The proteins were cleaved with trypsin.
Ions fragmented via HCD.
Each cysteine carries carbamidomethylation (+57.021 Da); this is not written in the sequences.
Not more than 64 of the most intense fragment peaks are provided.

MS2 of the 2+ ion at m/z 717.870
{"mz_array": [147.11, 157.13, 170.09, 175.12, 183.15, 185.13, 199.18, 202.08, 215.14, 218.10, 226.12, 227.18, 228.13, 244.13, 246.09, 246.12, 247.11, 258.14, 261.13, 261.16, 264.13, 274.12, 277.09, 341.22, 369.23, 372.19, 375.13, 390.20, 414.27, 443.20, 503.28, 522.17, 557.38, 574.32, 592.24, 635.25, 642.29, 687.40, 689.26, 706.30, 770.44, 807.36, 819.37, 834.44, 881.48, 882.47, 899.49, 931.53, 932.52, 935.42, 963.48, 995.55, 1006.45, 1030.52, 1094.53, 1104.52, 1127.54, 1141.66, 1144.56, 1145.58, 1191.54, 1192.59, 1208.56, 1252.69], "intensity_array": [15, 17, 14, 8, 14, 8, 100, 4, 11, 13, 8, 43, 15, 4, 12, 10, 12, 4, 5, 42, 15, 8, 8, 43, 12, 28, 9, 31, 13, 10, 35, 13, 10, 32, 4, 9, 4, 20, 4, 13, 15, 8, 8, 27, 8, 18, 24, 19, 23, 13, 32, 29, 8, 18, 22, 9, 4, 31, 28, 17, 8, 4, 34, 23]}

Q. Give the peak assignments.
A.
- y(1)+, 147.11
- LA-CO internal, 157.13
- LA internal, 185.13
- a(2)+, 199.18
- NM-CO internal, 218.10
- b(2)+, 227.18
- LN internal, 228.13
- y(2)-NH3+, 244.13
- NM internal, 246.09
- M(ox)L internal, 261.13
- y(2)+, 261.16
- EM(ox) internal, 277.09
- b(3)+, 341.22
- y(3)-H2O+, 372.19
- NME internal, 375.13
- y(3)+, 390.20
- y(4)+, 503.28
- NMEM(ox) internal, 522.17
- y(5)+, 574.32
- y(6)+, 687.40
- y(7)-CH4SO+, 770.44
- y(7)+, 834.44
- y(8)+, 963.48
- y(9)-CH4SO+, 1030.52
- y(10)-NH3+, 1191.54
- y(10)+, 1208.56

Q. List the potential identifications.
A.
- LLNMEM(ox)LAIENK: almost certain

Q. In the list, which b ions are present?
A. b2 and b3.

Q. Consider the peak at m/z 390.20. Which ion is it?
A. The peak at m/z 390.20 is the ion y(3)+, which here means the last 3 residues (ENK), charge 1+.

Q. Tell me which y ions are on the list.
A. y1, y2, y3, y4, y5, y6, y7, y8 and y10.